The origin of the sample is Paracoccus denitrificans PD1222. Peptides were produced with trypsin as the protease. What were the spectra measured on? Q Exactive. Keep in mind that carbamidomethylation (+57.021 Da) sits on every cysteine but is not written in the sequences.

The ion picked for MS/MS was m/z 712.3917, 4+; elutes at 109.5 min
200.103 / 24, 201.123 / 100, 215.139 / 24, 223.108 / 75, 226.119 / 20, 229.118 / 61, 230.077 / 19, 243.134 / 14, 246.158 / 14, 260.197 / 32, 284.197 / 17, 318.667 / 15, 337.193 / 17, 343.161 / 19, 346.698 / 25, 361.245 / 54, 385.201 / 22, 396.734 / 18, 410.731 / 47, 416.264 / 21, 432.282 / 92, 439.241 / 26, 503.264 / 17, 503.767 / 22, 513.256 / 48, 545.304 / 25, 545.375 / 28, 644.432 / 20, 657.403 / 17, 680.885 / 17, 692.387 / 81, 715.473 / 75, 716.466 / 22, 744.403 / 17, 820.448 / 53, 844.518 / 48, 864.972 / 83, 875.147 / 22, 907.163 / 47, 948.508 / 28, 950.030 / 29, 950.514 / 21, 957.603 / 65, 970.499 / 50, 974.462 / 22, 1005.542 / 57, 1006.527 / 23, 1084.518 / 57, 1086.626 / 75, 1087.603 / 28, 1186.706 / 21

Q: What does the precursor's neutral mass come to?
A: Evaluating 4 × (m/z − 1.00728) gives 2845.538 Da.

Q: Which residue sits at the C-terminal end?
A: Lysine, written K.

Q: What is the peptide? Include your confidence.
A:
1. AGPMRPPLQGLNDGEKVELEAVIATLK 99%

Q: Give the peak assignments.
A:
m/z 260.197: y2
m/z 361.245: y3
m/z 432.282: y4
m/z 545.375: y5
m/z 644.432: y6
m/z 715.473: y7
m/z 844.518: y8
m/z 957.603: y9
m/z 1086.626: y10
m/z 657.403: y12++
m/z 864.972: y16++
m/z 950.030: y18++
m/z 226.119: b3
m/z 513.256: b5
m/z 820.448: b8
m/z 410.731: b8++
m/z 948.508: b9
m/z 1005.542: b10
m/z 503.264: b10++
m/z 201.123: int(VE-CO)
m/z 215.139: int(TL)
m/z 229.118: int(VE)
m/z 230.077: int(ND)
m/z 243.134: int(EL)
m/z 284.197: int(AVI)
m/z 343.161: int(LND)
m/z 385.201: int(PMR)
m/z 692.387: int(PMRPPL)